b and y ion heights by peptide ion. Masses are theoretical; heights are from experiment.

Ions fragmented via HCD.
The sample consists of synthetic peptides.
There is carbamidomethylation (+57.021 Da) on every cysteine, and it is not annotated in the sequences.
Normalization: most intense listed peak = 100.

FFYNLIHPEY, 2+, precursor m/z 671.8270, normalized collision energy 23
182.081 / 4.1 [y1+] | 295.144 / 100.0 [b2+] | 408.177 / 39.5 [y3+] | 458.207 / 12.9 [b3+] | 468.242 / 0.1 [b7++] | 524.759 / 15.8 [y8++] | 545.235 / 39.5 [y4+] | 572.250 / 8.4 [b4+] |
581.290 / 7.4 [b9++] | 598.293 / 9.4 [y9++] | 658.320 / 39.5 [y5+] | 685.334 / 15.3 [b5+] | 771.404 / 14.1 [y6+] | 798.419 / 8.0 [b6+] | 885.446 / 27.8 [y7+] | 935.477 / 10.4 [b7+] |
1048.510 / 84.3 [y8+] | 1161.573 / 1.7 [b9+] | 1195.578 / 7.5 [y9+]

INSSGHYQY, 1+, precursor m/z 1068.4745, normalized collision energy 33
228.134 / 4.7 [b2+] | 315.166 / 2.0 [b3+] | 473.203 / 6.2 [y3+] | 596.279 / 100.0 [b6+] | 610.262 / 25.2 [y4+] | 667.283 / 11.8 [y5+] | 754.315 / 9.4 [y6+] | 759.342 / 66.3 [b7+] |
841.348 / 11.5 [y7+] | 887.401 / 33.6 [b8+] | 955.390 / 8.2 [y8+]

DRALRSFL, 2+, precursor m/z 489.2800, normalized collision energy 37
132.102 / 21.5 [y1+] | 272.135 / 13.9 [b2+] | 279.170 / 10.5 [y2+] | 306.682 / 30.6 [b5++] | 343.172 / 5.8 [b3+] | 350.198 / 11.2 [b6++] | 423.733 / 12.2 [b7++] | 431.767 / 100.0 [y7++] |
456.257 / 18.2 [b4+] | 522.303 / 17.5 [y4+] | 635.388 / 23.3 [y5+] | 706.425 / 63.6 [y6+]

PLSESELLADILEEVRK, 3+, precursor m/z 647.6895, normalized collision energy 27
147.113 / 3.3 [y1+] | 211.144 / 25.2 [b2+] | 298.176 / 4.9 [b3+] | 303.214 / 3.3 [y2+] | 387.229 / 3.8 [y6++] | 402.282 / 2.3 [y3+] | 427.219 / 2.6 [b4+] | 443.771 / 3.0 [y7++] |
531.325 / 7.3 [y4+] | 536.803 / 3.7 [y9++] | 593.346 / 5.3 [y10++] | 649.888 / 3.2 [y11++] | 660.367 / 15.2 [y5+] | 756.377 / 10.9 [b7+] | 757.925 / 14.0 [y13++] | 773.452 / 15.3 [y6+] |
822.446 / 7.8 [y14++] | 865.962 / 100.0 [y15++] | 869.461 / 6.9 [b8+] | 886.536 / 3.8 [y7+] | 922.504 / 23.2 [y16++] | 1001.563 / 6.1 [y8+] | 1055.526 / 13.9 [b10+] | 1072.600 / 9.6 [y9+] |
1185.684 / 4.1 [y10+]

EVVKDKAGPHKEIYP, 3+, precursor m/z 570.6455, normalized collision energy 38
116.071 / 100.0 [y1+] | 229.118 / 23.8 [b2+] | 279.134 / 14.5 [y2+] | 328.187 / 1.4 [b3+] | 531.291 / 3.4 [b10++] | 595.338 / 6.5 [b11++] | 627.828 / 1.9 [y11++] | 659.859 / 11.1 [b12++] |
716.401 / 9.1 [b13++] | 741.409 / 2.6 [y13++] | 797.933 / 5.2 [b14++] | 1061.574 / 2.1 [b10+]

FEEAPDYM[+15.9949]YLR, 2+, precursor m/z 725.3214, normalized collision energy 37
175.119 / 20.5 [y1+] | 277.118 / 100.0 [b2+] | 288.203 / 5.3 [y2+] | 406.161 / 27.2 [b3+] | 451.266 / 10.2 [y3+] | 477.198 / 1.0 [b4+] | 487.226 / 18.1 [y7++] | 522.745 / 0.5 [y8++] |
598.302 / 4.6 [y4+] | 761.365 / 18.7 [y5+] | 876.392 / 11.8 [y6+] | 973.445 / 28.7 [y7+] | 1044.482 / 6.2 [y8+] | 1173.525 / 5.3 [y9+] | 1302.567 / 0.9 [y10+]

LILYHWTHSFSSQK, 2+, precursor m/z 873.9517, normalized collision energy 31
147.113 / 15.7 [y1+] | 227.175 / 99.4 [b2+] | 275.171 / 9.4 [y2+] | 340.259 / 50.2 [b3+] | 362.203 / 21.4 [y3+] | 449.235 / 23.8 [y4+] | 503.323 / 7.9 [b4+] | 532.787 / 6.2 [b8++] |
554.265 / 7.4 [y9++] | 576.303 / 10.6 [b9++] | 596.304 / 20.1 [y5+] | 622.794 / 60.3 [y10++] | 640.382 / 26.7 [b5+] | 649.838 / 7.2 [b10++] | 693.354 / 9.9 [b11++] | 704.326 / 39.0 [y11++] |
760.868 / 49.0 [y12++] | 800.899 / 6.9 [b13++] | 817.410 / 15.8 [y13++] | 820.395 / 33.5 [y7+] | 826.461 / 18.8 [b6+] | 921.442 / 71.7 [y8+] | 927.509 / 10.0 [b7+] | 1064.568 / 5.3 [b8+] |
1107.522 / 100.0 [y9+] | 1151.600 / 7.4 [b9+] | 1244.581 / 66.0 [y10+] | 1298.668 / 4.8 [b10+] | 1407.644 / 34.0 [y11+] | 1472.732 / 5.5 [b12+] | 1520.728 / 20.3 [y12+]

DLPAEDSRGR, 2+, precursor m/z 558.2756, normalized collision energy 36
175.119 / 3.0 [y1+] | 229.118 / 3.1 [b2+] | 232.140 / 2.6 [y2+] | 295.654 / 4.3 [y5++] | 326.171 / 1.5 [b3+] | 360.175 / 1.3 [y6++] | 388.242 / 0.5 [y3+] | 395.694 / 2.2 [y7++] |
397.208 / 0.2 [b4+] | 444.220 / 100.0 [y8++] | 475.274 / 9.3 [y4+] | 500.762 / 58.7 [y9++] | 526.251 / 1.5 [b5+] | 590.300 / 2.8 [y5+] | 641.278 / 0.2 [b6+] | 719.343 / 1.9 [y6+] |
790.380 / 4.7 [y7+] | 884.411 / 0.3 [b8+] | 887.433 / 7.7 [y8+]

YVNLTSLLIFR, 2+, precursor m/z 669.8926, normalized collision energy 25
175.119 / 3.3 [y1+] | 263.139 / 40.8 [b2+] | 322.187 / 12.2 [y2+] | 377.182 / 47.2 [b3+] | 435.271 / 13.3 [y3+] | 481.805 / 0.3 [y8++] | 490.266 / 13.0 [b4+] | 538.827 / 4.2 [y9++] |
548.355 / 15.5 [y4+] | 588.361 / 2.3 [y10++] | 591.314 / 8.2 [b5+] | 678.346 / 1.4 [b6+] | 748.472 / 45.0 [y6+] | 791.430 / 1.8 [b7+] | 849.519 / 87.8 [y7+] | 904.514 / 2.7 [b8+] |
962.603 / 25.9 [y8+] | 1017.598 / 1.5 [b9+] | 1076.646 / 100.0 [y9+] | 1175.715 / 3.2 [y10+]

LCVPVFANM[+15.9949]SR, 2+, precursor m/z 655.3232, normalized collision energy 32
175.119 / 1.6 [y1+] | 262.151 / 1.4 [y2+] | 274.122 / 86.2 [b2+] | 371.171 / 1.5 [y6++] | 373.190 / 10.9 [b3+] | 409.186 / 0.8 [y3+] | 420.705 / 0.5 [y7++] | 469.232 / 20.8 [y8++] |
470.243 / 1.4 [b4+] | 518.766 / 3.9 [y9++] | 523.229 / 3.9 [y4+] | 569.312 / 0.7 [b5+] | 594.266 / 9.3 [y5+] | 716.380 / 0.4 [b6+] | 741.335 / 25.2 [y6+] | 840.403 / 7.2 [y7+] |
937.456 / 100.0 [y8+] | 1036.524 / 13.7 [y9+] | 1196.555 / 0.6 [y10+]

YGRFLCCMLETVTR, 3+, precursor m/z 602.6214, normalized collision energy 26
175.119 / 3.5 [y1+] | 238.645 / 1.0 [y4++] | 276.167 / 8.6 [y2+] | 359.708 / 4.2 [y6++] | 375.235 / 11.5 [y3+] | 377.193 / 0.7 [b3+] | 399.192 / 7.4 [b6++] | 425.229 / 0.8 [y7++] |
476.283 / 48.5 [y4+] | 479.207 / 28.6 [b7++] | 505.244 / 4.4 [y8++] | 524.262 / 1.2 [b4+] | 544.727 / 28.5 [b8++] | 585.259 / 3.5 [y9++] | 601.269 / 9.7 [b9++] | 605.325 / 100.0 [y5+] |
637.346 / 11.2 [b5+] | 665.791 / 5.2 [b10++] | 716.315 / 2.8 [b11++] | 718.409 / 70.3 [y6+] | 797.376 / 12.2 [b6+] | 821.897 / 3.9 [y13++] | 849.450 / 19.6 [y7+] | 957.407 / 19.3 [b7+] |
1009.481 / 11.8 [y8+] | 1088.447 / 25.5 [b8+] | 1169.511 / 1.0 [y9+] | 1201.531 / 4.5 [b9+] | 1330.574 / 0.8 [b10+]

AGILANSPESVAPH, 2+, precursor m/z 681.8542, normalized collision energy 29
129.066 / 0.8 [b2+] | 156.077 / 43.6 [y1+] | 242.150 / 87.6 [b3+] | 253.130 / 100.0 [y2+] | 324.167 / 26.5 [y3+] | 355.234 / 28.6 [b4+] | 368.685 / 6.2 [y7++] | 412.201 / 2.2 [y8++] |
423.235 / 4.7 [y4+] | 426.271 / 18.7 [b5+] | 469.222 / 2.3 [y9++] | 510.267 / 9.3 [y5+] | 540.314 / 4.2 [b6+] | 561.283 / 12.2 [y11++] | 617.825 / 1.5 [y12++] | 627.346 / 10.0 [b7+] |
639.310 / 3.6 [y6+] | 736.362 / 62.2 [y7+] | 823.394 / 28.9 [y8+] | 937.437 / 50.1 [y9+] | 940.473 / 1.2 [b10+] | 1008.474 / 54.5 [y10+] | 1039.542 / 1.7 [b11+] | 1110.579 / 1.5 [b12+] |
1121.559 / 16.4 [y11+] | 1207.632 / 1.5 [b13+]

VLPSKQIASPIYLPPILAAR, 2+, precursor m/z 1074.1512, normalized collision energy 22
175.119 / 2.8 [y1+] | 430.277 / 2.7 [y4+] | 653.398 / 5.0 [b6+] | 737.467 / 31.5 [y7+] | 766.482 / 13.8 [b7+] | 837.519 / 16.5 [b8+] | 850.551 / 3.9 [y8+] | 876.033 / 5.2 [y16++] |
924.551 / 18.3 [b9+] | 968.075 / 100.0 [y18++] | 1013.614 / 5.7 [y9+] | 1024.617 / 2.4 [y19++] | 1126.698 / 2.6 [y10+] | 1223.751 / 38.0 [y11+] | 1297.751 / 3.0 [b12+] | 1310.783 / 23.3 [y12+] |
1381.820 / 23.7 [y13+] | 1410.836 / 21.8 [b13+] | 1494.904 / 8.4 [y14+] | 1622.963 / 10.1 [y15+]

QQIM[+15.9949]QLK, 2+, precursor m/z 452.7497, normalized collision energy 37
147.113 / 100.0 [y1+] | 257.124 / 10.4 [b2+] | 260.197 / 59.9 [y2+] | 324.691 / 4.8 [y5++] | 370.208 / 3.6 [b3+] | 388.255 / 32.3 [y3+] | 517.244 / 4.8 [b4+] | 535.291 / 89.7 [y4+] |
648.375 / 46.5 [y5+]